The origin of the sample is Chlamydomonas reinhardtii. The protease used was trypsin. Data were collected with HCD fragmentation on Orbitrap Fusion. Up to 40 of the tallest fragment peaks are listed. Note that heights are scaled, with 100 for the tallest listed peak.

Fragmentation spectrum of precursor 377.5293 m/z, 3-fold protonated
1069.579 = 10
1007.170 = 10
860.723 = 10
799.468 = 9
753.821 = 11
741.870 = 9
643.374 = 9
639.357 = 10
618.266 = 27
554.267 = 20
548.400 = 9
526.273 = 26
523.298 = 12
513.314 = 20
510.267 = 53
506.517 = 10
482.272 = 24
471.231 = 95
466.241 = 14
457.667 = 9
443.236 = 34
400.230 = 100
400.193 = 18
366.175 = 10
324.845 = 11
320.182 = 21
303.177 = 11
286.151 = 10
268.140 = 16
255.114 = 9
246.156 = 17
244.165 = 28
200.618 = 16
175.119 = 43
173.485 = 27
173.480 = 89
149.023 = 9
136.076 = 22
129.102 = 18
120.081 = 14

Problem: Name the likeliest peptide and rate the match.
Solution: {"REGGAM(ox)IPQR": "99%"}

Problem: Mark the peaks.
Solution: 400.230 (y3) | 471.231 (b5) | 175.119 (y1) | 443.236 (a5) | 618.266 (b6) | 513.314 (y4) | 554.267 (b6-CH4SO) | 400.193 (b4) | 268.140 (b2-H2O) | 200.618 (y3++) | 303.177 (y2) | 366.175 (b7++) | 286.151 (b2)

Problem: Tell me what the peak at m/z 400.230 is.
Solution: Ion y3 is the peak at m/z 400.230: the last 3 residues (PQR), charge 1+.

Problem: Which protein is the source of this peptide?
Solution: S-adenosylmethionine synthase (METM, A8HYU5), residues 181 to 190.

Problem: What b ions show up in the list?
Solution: b2, b4, b5, b6 and b7.

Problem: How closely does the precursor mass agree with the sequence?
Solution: The m/z calculates to 377.5294, so the error is -0.1 ppm.